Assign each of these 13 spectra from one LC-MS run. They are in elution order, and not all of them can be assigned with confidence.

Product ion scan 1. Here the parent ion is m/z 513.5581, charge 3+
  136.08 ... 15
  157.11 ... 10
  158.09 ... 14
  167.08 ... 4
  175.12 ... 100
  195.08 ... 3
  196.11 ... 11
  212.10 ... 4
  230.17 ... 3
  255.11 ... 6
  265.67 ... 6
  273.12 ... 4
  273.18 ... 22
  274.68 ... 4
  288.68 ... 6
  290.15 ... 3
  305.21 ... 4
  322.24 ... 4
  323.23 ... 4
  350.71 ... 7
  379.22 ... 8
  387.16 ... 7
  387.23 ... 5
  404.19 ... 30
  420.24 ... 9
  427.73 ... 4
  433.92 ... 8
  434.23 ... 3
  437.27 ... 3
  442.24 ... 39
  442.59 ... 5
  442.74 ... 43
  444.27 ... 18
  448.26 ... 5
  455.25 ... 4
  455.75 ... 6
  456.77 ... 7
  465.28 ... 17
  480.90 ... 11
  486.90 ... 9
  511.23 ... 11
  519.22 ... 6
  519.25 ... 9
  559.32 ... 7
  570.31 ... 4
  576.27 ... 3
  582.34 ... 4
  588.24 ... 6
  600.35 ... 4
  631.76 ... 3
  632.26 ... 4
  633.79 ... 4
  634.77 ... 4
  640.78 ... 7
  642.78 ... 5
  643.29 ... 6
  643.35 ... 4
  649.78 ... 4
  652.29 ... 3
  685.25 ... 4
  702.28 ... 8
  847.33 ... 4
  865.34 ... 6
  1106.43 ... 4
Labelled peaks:
y1 +R 175.12
y2 +D 290.15
y3 +N 404.19
y4 +D 519.22
b1 +(tmtpro)-D 420.24
b2++ +R 288.68
y1-H2O 157.11
y1-NH3 158.09
y2-NH3 273.12
y3-NH3 387.16
y5-H3PO4 588.24
y6-H3PO4 702.28
y7-H3PO4 865.34
y8-H3PO4++ 511.23
b2-NH3 559.32
b6-H3PO4++ 519.25
b7-H3PO4++ 576.27
b8-H3PO4++ 633.79
p-H3PO4+++ 480.90
imm Y 136.08
tag ion 305.21
Top candidate: (tmtpro)-DRYNS(ph)DNDR
Assignment confidence: 99%
Share of listed intensity explained: 46%; Organism: Mus musculus; Observed mass: 1537.652 Da

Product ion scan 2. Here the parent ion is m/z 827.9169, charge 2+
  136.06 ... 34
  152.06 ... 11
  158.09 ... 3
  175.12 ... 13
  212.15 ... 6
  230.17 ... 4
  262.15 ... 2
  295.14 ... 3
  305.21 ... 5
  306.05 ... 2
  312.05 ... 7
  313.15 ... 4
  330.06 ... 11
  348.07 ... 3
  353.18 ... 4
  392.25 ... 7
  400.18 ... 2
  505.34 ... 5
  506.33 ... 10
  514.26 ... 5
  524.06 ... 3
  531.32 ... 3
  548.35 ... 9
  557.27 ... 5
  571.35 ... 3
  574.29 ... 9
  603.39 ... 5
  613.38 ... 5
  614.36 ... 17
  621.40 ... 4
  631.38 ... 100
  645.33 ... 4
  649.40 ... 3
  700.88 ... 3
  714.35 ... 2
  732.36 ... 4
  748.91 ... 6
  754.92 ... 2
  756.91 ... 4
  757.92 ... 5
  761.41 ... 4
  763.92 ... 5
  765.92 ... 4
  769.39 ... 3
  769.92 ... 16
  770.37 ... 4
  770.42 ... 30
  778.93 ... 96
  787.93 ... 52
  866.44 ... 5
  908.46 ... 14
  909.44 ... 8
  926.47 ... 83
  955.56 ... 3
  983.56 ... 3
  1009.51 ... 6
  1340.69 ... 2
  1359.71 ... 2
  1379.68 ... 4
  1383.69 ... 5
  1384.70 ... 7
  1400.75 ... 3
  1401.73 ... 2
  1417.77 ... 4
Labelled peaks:
y1 +R 175.12
y2 +S 262.15
y5 +PSQ 574.29
y6 +A 645.33
y7 +S 732.36
y9 +PP 926.47
b1 +(tmtpro)-S 392.25
b2 +R 548.35
y1-NH3 158.09
y5-NH3 557.27
y7-H2O 714.35
y9-H2O 908.46
y9-NH3 909.44
y10-H3PO4 1009.51
b2-NH3 531.32
b3-H3PO4 631.38
b7-H3PO4 983.56
p-H3PO4++ 778.93
internal PSQ-H2O 295.14
internal PSQ 313.15
internal PPSA 353.18
internal PSQS 400.18
tag ion 305.21
Top candidate: (tmtpro)-SRT(ph)PPSAPSQSR
Assignment confidence: 90%
Other contenders: (tmtpro)-SRTPPS(ph)APSQSR (confidence 5%)
Share of listed intensity explained: 55%; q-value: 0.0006; Organism: Mus musculus; Observed mass: 1653.819 Da

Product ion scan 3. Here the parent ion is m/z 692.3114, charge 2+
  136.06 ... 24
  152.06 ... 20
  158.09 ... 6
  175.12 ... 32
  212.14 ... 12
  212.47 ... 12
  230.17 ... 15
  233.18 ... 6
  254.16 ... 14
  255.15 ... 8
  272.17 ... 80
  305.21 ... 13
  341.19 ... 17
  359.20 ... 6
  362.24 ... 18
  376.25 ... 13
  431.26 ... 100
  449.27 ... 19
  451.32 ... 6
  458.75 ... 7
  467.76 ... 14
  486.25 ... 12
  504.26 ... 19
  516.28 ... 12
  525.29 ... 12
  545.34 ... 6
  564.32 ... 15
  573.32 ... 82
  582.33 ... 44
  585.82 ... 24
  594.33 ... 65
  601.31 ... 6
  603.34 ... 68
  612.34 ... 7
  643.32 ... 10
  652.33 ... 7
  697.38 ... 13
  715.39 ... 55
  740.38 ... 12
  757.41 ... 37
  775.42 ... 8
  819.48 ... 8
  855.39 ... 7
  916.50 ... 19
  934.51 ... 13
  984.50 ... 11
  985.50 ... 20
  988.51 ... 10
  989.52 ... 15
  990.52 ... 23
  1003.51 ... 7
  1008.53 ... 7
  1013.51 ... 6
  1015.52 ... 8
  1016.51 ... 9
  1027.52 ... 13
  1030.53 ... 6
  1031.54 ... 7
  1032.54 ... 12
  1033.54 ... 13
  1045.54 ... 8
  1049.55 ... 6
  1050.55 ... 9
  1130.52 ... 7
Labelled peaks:
y1 +R 175.12
y2 +P 272.17
y6 855.39
b1 +(tmtpro)-G 362.24
y1-NH3 158.09
y2-H2O 254.16
y2-NH3 255.15
y3-H3PO4 341.19
y4-H3PO4 504.26
y6-H3PO4 757.41
b2-H3PO4 431.26
p-H3PO4++ 643.32
tag ion 305.21
Top candidate: (tmtpro)-GS(ph)PRYS(ph)PR
Assignment confidence: 98%
Share of listed intensity explained: 30%; Organism: Mus musculus; Observed mass: 1382.608 Da

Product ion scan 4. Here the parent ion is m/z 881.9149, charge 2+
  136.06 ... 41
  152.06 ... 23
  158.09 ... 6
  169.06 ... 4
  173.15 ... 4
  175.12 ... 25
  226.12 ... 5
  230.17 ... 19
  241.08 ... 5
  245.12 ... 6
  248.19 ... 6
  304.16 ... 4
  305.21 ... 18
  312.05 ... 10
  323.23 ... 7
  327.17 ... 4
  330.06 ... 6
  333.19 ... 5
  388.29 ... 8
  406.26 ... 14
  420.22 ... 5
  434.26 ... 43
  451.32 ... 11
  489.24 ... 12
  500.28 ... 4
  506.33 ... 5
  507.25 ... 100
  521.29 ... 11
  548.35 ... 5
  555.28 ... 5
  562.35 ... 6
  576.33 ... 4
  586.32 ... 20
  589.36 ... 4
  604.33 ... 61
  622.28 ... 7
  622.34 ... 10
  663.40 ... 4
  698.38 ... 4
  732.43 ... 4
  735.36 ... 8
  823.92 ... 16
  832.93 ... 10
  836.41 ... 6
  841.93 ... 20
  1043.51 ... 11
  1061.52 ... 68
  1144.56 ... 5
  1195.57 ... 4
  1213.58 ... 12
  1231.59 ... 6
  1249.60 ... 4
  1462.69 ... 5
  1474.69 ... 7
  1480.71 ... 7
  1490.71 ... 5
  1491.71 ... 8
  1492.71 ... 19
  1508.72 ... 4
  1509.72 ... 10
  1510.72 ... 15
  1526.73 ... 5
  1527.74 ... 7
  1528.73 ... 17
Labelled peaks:
y1 +R 175.12
y3 +AS 333.19
y4 +S 420.22
y5 +S 507.25
y6 +D 622.28
y7 +L 735.36
y8 +T 836.41
y10 +PQ 1061.52
b1 +(tmtpro)-E 434.26
b2 +S 521.29
y1-NH3 158.09
y2-NH3 245.12
y5-H2O 489.24
y10-H2O 1043.51
y11-H3PO4 1144.56
y12-H3PO4 1231.59
b3-H3PO4 604.33
a1 406.26
p-H3PO4++ 832.93
internal PQ 226.12
internal PQT 327.17
internal PQTLD 555.28
tag ion 305.21
Top candidate: (tmtpro)-EST(ph)PQTLDSSASR
Assignment confidence: 99%
Share of listed intensity explained: 54%; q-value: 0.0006; Organism: Mus musculus; Observed mass: 1761.815 Da

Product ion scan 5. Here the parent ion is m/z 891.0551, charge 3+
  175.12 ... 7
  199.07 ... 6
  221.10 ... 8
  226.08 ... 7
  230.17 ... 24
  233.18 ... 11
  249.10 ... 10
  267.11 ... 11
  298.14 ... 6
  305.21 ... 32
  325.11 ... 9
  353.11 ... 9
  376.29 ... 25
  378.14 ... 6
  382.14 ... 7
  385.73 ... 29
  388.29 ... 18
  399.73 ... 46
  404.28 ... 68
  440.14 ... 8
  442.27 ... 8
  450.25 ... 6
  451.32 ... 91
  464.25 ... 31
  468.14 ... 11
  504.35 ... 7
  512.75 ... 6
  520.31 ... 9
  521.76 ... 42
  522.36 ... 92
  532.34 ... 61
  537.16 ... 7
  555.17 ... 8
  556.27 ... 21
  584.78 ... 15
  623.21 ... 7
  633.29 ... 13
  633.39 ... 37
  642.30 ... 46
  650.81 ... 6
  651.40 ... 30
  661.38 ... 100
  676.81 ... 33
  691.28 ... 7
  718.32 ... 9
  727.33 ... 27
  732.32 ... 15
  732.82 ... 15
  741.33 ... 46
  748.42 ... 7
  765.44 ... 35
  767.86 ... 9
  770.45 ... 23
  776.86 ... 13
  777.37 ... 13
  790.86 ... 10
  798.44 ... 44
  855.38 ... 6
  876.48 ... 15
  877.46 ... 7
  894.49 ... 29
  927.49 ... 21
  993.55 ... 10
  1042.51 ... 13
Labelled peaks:
y1 +K(tmtpro) 451.32
b1 +(tmtpro)-H 442.27
b4 +LDQ 798.44
b4++ 399.73
a4 770.45
tag ion 305.21
Top candidate: (tmtpro)-HLDQIM(ox)MC(cam)S(ph)MY(ph)GIC(cam)K(tmtpro)
Assignment confidence: 40%
Other contenders: (tmtpro)-HLDQIMM(ox)C(cam)S(ph)MY(ph)GIC(cam)K(tmtpro) (confidence 35%); (tmtpro)-HLDQIMMC(cam)S(ph)M(ox)Y(ph)GIC(cam)K(tmtpro) (confidence 15%)
Organism: Mus musculus; Observed mass: 2670.143 Da

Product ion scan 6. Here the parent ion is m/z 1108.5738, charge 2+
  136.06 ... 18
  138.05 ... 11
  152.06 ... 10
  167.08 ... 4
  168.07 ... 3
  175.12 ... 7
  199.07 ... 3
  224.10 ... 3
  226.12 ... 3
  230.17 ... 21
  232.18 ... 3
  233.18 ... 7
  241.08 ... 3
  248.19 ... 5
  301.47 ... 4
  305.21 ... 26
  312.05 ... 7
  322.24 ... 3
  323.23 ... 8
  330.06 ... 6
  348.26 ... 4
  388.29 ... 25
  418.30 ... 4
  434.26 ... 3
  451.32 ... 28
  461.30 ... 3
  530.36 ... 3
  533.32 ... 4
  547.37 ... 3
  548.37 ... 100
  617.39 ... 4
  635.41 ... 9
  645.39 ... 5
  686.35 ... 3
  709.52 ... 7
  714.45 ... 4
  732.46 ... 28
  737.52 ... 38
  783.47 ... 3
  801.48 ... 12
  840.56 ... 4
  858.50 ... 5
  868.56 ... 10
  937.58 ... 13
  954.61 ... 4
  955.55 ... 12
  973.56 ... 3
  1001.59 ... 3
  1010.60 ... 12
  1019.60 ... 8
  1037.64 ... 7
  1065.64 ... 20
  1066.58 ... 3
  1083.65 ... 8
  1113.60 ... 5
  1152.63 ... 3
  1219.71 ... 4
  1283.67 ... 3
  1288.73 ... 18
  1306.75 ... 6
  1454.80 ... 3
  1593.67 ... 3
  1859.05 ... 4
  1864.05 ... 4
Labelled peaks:
y1 +K(tmtpro) 451.32
y2 +P 548.37
y3 +S 635.41
y4 +P 732.46
b1 +(tmtpro)-K(tmtpro) 737.52
b2 +M 868.56
y2-H2O 530.36
y3-H2O 617.39
y4-H2O 714.45
y5-H3PO4 801.48
y6-H3PO4 858.50
y7-H3PO4 955.55
b3-H3PO4 937.58
b4-H3PO4 1065.64
b6-H3PO4 1219.71
a1 709.52
a2 840.56
internal QP 226.12
tag ion 305.21
Top candidate: (tmtpro)-K(tmtpro)MS(ph)QPGS(ph)PSPK(tmtpro)
Assignment confidence: 85%
Other contenders: (tmtpro)-K(tmtpro)MS(ph)QPGSPS(ph)PK(tmtpro) (confidence 10%)
Share of listed intensity explained: 54%; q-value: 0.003; Organism: Mus musculus; Observed mass: 2215.133 Da

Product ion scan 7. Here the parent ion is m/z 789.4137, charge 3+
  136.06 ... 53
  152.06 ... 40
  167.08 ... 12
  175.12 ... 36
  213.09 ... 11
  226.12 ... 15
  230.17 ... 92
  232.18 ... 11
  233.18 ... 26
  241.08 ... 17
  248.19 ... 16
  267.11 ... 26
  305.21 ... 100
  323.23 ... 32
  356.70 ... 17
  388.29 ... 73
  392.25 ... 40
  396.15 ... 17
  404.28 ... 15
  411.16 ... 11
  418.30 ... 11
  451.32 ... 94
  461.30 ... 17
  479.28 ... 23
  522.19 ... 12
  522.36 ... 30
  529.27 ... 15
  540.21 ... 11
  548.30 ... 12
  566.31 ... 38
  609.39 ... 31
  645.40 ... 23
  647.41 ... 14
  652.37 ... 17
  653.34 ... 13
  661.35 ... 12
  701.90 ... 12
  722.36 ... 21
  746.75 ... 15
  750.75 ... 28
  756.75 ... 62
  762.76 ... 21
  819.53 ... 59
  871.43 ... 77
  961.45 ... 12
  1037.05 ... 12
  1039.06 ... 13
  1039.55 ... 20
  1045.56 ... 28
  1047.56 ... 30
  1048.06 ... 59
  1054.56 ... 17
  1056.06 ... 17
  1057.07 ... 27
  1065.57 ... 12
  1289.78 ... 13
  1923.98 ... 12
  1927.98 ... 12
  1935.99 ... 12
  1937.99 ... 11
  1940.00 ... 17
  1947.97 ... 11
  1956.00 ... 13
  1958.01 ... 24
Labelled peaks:
y1 +K(tmtpro) 451.32
y2 +A 522.36
y3 +S 609.39
y5 +PL 819.53
y9 1289.78
y9++ 645.40
b1 +(tmtpro)-S 392.25
b2 +S 479.28
b3 +S 566.31
b4 +S 653.34
b3-H2O 548.30
b5-H3PO4 722.36
p-H3PO4+++ 756.75
tag ion 305.21
Top candidate: (tmtpro)-SSSSS(ph)QESLNRPLSAK(tmtpro)
Assignment confidence: 95%
Share of listed intensity explained: 33%; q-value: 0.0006; Organism: Mus musculus; Observed mass: 2365.219 Da

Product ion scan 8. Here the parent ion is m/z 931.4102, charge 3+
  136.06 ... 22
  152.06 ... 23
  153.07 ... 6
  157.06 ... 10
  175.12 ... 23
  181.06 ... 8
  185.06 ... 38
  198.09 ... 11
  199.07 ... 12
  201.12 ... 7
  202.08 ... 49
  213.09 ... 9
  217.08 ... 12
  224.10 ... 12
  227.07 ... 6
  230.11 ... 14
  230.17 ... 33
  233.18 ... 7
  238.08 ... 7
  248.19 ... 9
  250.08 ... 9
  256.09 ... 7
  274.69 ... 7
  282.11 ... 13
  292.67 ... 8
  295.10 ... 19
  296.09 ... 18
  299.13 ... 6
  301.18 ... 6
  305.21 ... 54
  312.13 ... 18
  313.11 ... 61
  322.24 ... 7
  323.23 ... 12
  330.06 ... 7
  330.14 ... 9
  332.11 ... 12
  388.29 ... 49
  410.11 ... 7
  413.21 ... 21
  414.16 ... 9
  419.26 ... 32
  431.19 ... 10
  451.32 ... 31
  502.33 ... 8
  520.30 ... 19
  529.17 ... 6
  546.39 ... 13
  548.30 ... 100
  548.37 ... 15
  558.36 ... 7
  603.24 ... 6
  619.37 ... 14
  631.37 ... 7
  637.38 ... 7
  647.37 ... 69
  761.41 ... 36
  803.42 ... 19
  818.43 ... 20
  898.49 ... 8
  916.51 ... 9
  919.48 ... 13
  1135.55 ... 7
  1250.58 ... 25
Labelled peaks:
y4 529.17
b1 +(tmtpro)-N 419.26
b2 +E 548.30
b3 +V 647.37
b4 +N 761.41
b5 +G 818.43
b6 +T 919.48
b8 +SE 1135.55
b9 +D 1250.58
b11++ +IK(tmtpro) 898.49
y2-H3PO4 202.08
y3-H3PO4 330.14
y3-H2O 410.11
y4-H3PO4 431.19
y6-H3PO4 603.24
a2 520.30
a3 619.37
internal SED 332.11
tag ion 305.21
Top candidate: (tmtpro)-NEVNGTSEDIK(tmtpro)S(ph)EGDTQS(ph)N
Assignment confidence: 98%
Share of listed intensity explained: 43%; Organism: Mus musculus; Observed mass: 2791.209 Da

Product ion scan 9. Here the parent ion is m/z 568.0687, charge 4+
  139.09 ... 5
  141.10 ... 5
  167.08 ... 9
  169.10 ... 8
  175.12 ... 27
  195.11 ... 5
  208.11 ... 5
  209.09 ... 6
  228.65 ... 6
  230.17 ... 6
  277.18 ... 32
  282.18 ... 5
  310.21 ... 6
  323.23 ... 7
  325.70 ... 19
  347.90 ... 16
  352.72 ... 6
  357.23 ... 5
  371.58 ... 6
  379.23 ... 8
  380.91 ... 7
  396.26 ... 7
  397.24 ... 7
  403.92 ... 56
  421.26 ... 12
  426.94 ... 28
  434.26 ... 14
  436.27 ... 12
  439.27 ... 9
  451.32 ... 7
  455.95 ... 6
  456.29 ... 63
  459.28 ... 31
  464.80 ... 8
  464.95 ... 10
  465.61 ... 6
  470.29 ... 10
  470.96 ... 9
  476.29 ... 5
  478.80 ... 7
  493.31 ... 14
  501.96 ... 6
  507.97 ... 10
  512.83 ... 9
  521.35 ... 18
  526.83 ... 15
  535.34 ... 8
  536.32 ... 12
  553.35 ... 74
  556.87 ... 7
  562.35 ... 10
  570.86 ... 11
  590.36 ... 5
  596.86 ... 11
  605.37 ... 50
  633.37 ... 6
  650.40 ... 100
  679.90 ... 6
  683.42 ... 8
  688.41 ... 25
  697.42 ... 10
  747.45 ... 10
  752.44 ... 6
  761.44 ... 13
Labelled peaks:
y1 +R 175.12
y4 +PAL 456.29
y4++ 228.65
y5 +P 553.35
y5++ 277.18
y6 +P 650.40
y6++ 325.70
b1 +(tmtpro)-E 434.26
b2 +R 590.36
b5++ +RPL 478.80
b6++ +I 535.34
b6+++ 357.23
b7++ +A 570.86
b7+++ 380.91
y4-NH3 439.27
y5-NH3 536.32
y6-NH3 633.37
b5-NH3++ 470.29
b6-NH3++ 526.83
b7-NH3++ 562.35
b8-H3PO4++ 605.37
b10-H3PO4++ 697.42
internal PA-CO 141.10
internal PA 169.10
internal PP 195.11
internal PAL 282.18
internal PPAL 379.23
internal PPPAL 476.29
Top candidate: (tmtpro)-ERRPLIAS(ph)PSQPPPALR
Assignment confidence: 95%
Share of listed intensity explained: 56%; Organism: Mus musculus; Observed mass: 2268.246 Da

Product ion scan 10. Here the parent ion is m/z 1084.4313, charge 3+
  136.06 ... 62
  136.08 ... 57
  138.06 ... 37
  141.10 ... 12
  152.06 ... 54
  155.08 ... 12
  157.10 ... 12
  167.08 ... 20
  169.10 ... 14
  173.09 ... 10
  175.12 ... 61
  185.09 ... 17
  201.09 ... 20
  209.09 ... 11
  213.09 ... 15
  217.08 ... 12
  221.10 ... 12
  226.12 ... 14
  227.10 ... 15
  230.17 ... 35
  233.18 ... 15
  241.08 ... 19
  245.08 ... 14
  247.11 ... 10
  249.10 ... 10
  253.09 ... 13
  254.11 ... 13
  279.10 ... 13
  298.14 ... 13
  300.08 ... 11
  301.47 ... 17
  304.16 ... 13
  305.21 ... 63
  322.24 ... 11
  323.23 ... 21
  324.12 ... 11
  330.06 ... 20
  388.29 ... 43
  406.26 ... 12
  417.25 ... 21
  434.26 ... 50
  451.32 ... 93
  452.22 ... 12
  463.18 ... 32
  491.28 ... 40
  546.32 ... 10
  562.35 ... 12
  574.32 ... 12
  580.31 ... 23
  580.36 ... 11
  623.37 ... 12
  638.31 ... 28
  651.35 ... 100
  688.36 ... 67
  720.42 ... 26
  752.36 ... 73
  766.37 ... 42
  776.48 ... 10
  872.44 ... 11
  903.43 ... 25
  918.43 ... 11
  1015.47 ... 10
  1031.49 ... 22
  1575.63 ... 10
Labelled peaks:
y1 +R 175.12
y2 +E 304.16
y3 +L 417.25
y4 +Y 580.31
y5 +A 651.35
y6 +D 766.37
y7 +H 903.43
y7++ 452.22
y8 +Q 1031.49
b1 +(tmtpro)-E 434.26
b2 +G 491.28
y13-NH3 1575.63
a1 406.26
imm Y 136.08
tag ion 305.21
Top candidate: (tmtpro)-EGINPGY(ph)DDY(ph)ADSDEDQHDAYLER
Assignment confidence: 60%
Other contenders: (tmtpro)-EGINPGY(ph)DDYADS(ph)DEDQHDAYLER (confidence 20%); (tmtpro)-EGINPGYDDY(ph)ADS(ph)DEDQHDAYLER (confidence 10%)
Organism: Mus musculus; Observed mass: 3250.272 Da

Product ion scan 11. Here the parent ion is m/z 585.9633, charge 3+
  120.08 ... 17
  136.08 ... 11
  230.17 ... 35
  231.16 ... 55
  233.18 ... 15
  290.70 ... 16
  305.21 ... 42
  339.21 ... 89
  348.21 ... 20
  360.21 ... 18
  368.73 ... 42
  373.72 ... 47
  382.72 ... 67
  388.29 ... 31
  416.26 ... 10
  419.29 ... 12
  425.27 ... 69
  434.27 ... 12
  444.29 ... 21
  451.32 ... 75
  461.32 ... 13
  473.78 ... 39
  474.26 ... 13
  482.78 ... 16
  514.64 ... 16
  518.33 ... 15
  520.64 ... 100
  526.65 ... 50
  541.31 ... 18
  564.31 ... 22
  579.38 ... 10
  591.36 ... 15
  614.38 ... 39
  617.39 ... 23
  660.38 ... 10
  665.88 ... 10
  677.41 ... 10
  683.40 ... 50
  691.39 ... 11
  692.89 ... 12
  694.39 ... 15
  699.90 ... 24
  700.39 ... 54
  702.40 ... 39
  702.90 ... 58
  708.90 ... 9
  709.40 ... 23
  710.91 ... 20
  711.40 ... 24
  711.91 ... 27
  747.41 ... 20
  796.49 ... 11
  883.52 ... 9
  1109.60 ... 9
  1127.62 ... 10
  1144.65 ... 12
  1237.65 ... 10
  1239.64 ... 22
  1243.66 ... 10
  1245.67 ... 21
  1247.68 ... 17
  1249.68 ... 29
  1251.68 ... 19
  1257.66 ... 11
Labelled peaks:
y1 +K(tmtpro) 451.32
y2 +Y 614.38
b1 +(tmtpro)-R 461.32
b1++ 231.16
y3-H3PO4 683.40
y4-H3PO4 796.49
y5-H3PO4 883.52
b2-NH3 591.36
b3-H3PO4 677.41
b3-H3PO4++ 339.21
b4-H3PO4++ 382.72
imm F 120.08
imm Y 136.08
tag ion 305.21
Top candidate: (tmtpro)-RFS(ph)SLS(ph)YK(tmtpro)
Assignment confidence: 95%
Share of listed intensity explained: 30%; Organism: Mus musculus; Observed mass: 1754.868 Da

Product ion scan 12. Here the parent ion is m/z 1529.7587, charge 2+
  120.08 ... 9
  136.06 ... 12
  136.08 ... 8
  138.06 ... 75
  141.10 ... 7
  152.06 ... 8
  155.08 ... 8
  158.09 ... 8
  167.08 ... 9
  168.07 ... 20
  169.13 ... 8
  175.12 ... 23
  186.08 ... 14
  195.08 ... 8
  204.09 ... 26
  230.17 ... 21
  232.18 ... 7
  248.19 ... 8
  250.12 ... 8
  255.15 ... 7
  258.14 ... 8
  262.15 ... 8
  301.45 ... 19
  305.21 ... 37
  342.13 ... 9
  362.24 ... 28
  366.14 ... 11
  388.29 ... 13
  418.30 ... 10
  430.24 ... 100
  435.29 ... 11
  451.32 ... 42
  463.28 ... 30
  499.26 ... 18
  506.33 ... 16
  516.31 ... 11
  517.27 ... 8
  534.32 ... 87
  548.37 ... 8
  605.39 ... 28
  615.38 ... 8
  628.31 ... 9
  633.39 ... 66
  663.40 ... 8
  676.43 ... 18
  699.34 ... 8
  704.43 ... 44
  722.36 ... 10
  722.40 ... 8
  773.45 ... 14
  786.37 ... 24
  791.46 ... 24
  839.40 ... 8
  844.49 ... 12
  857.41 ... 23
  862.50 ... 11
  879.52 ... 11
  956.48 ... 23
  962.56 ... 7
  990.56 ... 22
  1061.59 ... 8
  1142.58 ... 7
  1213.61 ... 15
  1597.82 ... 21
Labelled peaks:
y1 +R 175.12
y2 +S 262.15
y4 +PA 430.24
b1 +(tmtpro)-G 362.24
b2 +T 463.28
b3 +A 534.32
b4 +V 633.39
b5 +A 704.43
b6 +S 791.46
b7 +A 862.50
b8 +Q 990.56
b9 +A 1061.59
y1-NH3 158.09
y5-H3PO4 499.26
y6-H3PO4 628.31
y7-H3PO4 699.34
y8-H3PO4 786.37
y9-H3PO4 857.41
y10-H3PO4 956.48
y12-H3PO4 1142.58
y13-H3PO4 1213.61
y17-H3PO4 1597.82
y17-H2O++ 839.40
b3-H2O 516.31
b4-H2O 615.38
b6-H2O 773.45
b7-H2O 844.49
a2 435.29
a3 506.33
a4 605.39
a5 676.43
a8 962.56
internal VAS 258.14
tag ion 305.21
Top candidate: (tmtpro)-GTAVASAQANSTPTSVASVVASAES(ph)PASR
Assignment confidence: 98%
Share of listed intensity explained: 65%; Organism: Mus musculus; Observed mass: 3057.503 Da

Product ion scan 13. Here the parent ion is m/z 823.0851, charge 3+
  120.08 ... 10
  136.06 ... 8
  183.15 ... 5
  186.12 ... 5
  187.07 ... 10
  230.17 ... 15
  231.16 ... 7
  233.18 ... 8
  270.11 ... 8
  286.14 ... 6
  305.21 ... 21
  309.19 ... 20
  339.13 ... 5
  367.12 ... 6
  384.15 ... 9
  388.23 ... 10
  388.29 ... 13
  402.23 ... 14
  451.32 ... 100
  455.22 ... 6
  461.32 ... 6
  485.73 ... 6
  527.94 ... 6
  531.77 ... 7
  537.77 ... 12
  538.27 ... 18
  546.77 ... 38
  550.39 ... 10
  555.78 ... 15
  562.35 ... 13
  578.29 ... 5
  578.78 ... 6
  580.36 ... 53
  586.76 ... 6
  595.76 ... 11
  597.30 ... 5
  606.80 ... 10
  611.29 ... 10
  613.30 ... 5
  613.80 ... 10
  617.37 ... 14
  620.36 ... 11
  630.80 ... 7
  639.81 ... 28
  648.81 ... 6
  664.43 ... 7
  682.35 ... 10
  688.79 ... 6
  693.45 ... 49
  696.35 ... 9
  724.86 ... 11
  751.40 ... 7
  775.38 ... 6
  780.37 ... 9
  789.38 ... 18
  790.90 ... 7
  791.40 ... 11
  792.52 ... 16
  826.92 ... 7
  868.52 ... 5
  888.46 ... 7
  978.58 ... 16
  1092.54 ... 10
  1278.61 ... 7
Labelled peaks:
y1 +K(tmtpro) 451.32
y2 +E 580.36
y3 +L 693.45
y4 +V 792.52
y6 +GE 978.58
b1 +(tmtpro)-R 461.32
b1++ 231.16
b7++ 595.76
b9++ +EG 688.79
y2-H2O 562.35
b3-H3PO4 617.37
b3-H3PO4++ 309.19
b4-H3PO4++ 402.23
b5-H2O++ 485.73
b7-H3PO4 1092.54
b7-H3PO4++ 546.77
b7-H2O++ 586.76
b8-H3PO4++ 611.29
b9-H3PO4 1278.61
b9-H3PO4++ 639.81
b10-H3PO4++ 696.35
b11-H3PO4++ 724.86
b12-H3PO4++ 789.38
internal EG 187.07
internal GEV 286.14
tag ion 305.21
Top candidate: (tmtpro)-RSS(ph)WSSDEGIGEVLEK(tmtpro)
Assignment confidence: 70%
Other contenders: (tmtpro)-RS(ph)SWSSDEGIGEVLEK(tmtpro) (confidence 25%)
Organism: Mus musculus; Observed mass: 2466.233 Da

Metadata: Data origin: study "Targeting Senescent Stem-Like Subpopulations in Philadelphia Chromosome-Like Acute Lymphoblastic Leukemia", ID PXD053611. Derived from Mus musculus. Experimental condition: run type: fraction series; material: leukemia cells from xenograft; health: CRLF2-rearranged Ph-like B-cell acute lymphoblastic leukemia; treatment: ruxolitinib in vivo; extract: TiO2 phosphopeptide enrichment; mixed channels: ruxolitinib 0, 3, 7, 28, 56 days in two xenograft models; fraction: 6. Digestion enzyme: trypsin. Fragmentation by HCD; spectra measured on Q Exactive HF.